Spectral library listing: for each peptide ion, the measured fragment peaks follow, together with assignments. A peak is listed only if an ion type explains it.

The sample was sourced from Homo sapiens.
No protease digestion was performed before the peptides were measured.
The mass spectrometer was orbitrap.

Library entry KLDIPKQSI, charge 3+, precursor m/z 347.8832
> 86.097 <999> <Imm-L/I>
> 84.081 <653> <Imm-K-NH3>
> 357.214 <285> <b3+>
> 470.298 <160> <b4+>
> 132.102 <117> <y1+>
> 84.045 <89> <Imm-Q-NH3>
> 101.072 <79> <Imm-Q>
> 441.244 <73> <int PKQS>
> 442.305 <68> <a4+>
> 339.203 <57> <b3-H2O+>
> 572.342 <55> <y5+>
> 340.186 <54> <b3-NH3+>
> 354.216 <52> <int PKQ>
> 286.674 <50> <y5++>
> 805.490 <48> <b7-H2O+>
> 242.186 <46> <b2+>
> 453.272 <39> <b4-NH3+>
> 201.124 <39> <y2-H2O+>
> 455.772 <37> <b8++>
> 782.444 <37> <y7-H2O+>
> 101.108 <36> <a1+>
> 475.286 <35> <y4+>
> 225.160 <34> <b2-NH3+>
> 329.181 <34> <y3-H2O+>
> 446.765 <29> <b8-H2O++>
> 695.441 <26> <b6+>
P(correct): 0.99